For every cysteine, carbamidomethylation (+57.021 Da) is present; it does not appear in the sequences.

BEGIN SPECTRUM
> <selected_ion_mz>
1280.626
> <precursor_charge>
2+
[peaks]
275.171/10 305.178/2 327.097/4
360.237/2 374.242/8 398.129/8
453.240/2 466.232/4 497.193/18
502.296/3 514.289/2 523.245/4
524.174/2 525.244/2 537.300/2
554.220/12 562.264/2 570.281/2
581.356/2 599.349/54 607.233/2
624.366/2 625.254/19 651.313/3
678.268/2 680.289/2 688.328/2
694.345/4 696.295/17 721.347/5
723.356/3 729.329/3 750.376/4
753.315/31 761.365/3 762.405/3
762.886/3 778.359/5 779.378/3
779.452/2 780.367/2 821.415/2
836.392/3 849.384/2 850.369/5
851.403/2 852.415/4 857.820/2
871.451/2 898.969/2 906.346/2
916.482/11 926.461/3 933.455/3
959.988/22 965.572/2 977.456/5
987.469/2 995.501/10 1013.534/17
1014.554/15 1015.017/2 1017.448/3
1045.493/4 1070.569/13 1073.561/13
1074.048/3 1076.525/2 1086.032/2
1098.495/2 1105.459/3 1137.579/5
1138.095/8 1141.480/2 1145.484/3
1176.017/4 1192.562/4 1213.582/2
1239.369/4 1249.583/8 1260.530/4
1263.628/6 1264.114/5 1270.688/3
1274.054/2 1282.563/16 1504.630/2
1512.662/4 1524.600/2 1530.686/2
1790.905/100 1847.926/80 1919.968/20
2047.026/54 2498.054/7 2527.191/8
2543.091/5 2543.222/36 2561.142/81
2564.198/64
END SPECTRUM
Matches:
#1 GNDGAVGAAGPP[+15.9949]GPTGPTGPP[+15.9949]GFPGAVGAK | 70%
Neutral mass: 2559.237 Da
What each peak is: 1790.905 (y20), 1847.926 (y21), 2047.026 (y24), 599.349 (y7), 753.315 (b10-NH3), 959.988 (y22^2), 625.254 (b8-NH3), 497.193 (b6-NH3), 1013.534 (y11), 696.295 (b9-NH3), 1070.569 (y12), 1073.561 (y25^2), 554.220 (b7-NH3), 916.482 (y10), 275.171 (y3), 995.501 (y23^2), 398.129 (b5-NH3), 374.242 (y4), 1137.579 (y27^2), 850.369 (b11-NH3), 327.097 (b4-NH3), 466.232 (int(PP[+15.9949]GPT)), 502.296 (y6), 762.405 (y17^2), 849.384 (b11-H2O), 1530.686 (b19-NH3), 1015.017 (y24-H2O^2)

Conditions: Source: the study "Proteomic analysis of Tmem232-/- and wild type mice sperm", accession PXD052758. Organism(s): Mus musculus. Conditions of this sample: material: sperm from caudal epididymis; time: 8 weeks old; multiplexed genotypes: Tmem232 knockout and wild type. Proteins were subjected to digestion with trypsin. What were the spectra measured on? timsTOF Pro. Where isotope peaks gave a fragment's charge, it was converted to its singly charged m/z.